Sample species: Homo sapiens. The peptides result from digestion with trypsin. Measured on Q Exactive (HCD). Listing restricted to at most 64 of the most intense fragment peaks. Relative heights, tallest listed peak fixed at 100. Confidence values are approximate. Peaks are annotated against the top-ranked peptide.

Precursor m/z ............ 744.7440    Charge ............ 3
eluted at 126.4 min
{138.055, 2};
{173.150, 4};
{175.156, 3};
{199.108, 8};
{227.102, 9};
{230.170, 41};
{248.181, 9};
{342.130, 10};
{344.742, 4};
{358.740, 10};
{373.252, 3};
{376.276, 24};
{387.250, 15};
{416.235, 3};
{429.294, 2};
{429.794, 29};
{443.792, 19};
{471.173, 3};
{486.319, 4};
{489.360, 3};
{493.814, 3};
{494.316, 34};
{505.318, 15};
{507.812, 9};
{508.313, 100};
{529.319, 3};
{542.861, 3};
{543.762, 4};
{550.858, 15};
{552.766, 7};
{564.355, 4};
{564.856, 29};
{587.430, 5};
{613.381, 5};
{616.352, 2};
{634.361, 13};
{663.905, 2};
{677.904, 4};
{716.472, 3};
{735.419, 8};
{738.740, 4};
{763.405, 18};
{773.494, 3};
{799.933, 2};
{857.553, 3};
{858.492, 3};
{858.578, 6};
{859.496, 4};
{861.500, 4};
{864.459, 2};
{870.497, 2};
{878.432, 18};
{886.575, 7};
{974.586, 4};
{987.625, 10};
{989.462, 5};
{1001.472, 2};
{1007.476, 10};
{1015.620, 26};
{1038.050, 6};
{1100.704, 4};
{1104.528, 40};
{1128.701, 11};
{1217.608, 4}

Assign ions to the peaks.
y1+ 376.276, y2+ 505.318, y3+ 634.361, y4+ 763.405, y5+ 878.432, y6+ 1007.476, y7+ 1104.528, y7++ 552.766, y8+ 1217.608, b1+ 587.430, b2+ 716.472, b2++ 358.740, b3+ 773.494, b3++ 387.250, b4+ 886.575, b4++ 443.792, b5+ 1015.620, b5++ 508.313, b6+ 1128.701, b6++ 564.856, b7++ 613.381, b8++ 677.904, b9++ 735.419, b10++ 799.933, b11++ 864.459, y3-H2O+ 616.352, y6-H2O+ 989.462, y7-H2O++ 543.762, a4+ 858.578, a5+ 987.625, a6+ 1100.704, parent-H2O+++ 738.740, int. PE-CO 199.108, int. PE 227.102, int. PED 342.130, int. PEDE 471.173, whole tag 230.170

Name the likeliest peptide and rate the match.
[TMT6plex]-K[TMT6plex]EGLELPEDEEEK[TMT6plex] (confidence 99%)

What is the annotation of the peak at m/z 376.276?
m/z 376.276 represents y1+, namely the last residue (K), charge 1+.

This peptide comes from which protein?
Putative heat shock protein HSP 90-alpha A5 (HSP90AA5P, Q58FG0), residues 231 to 243 (shared; other genes: 4).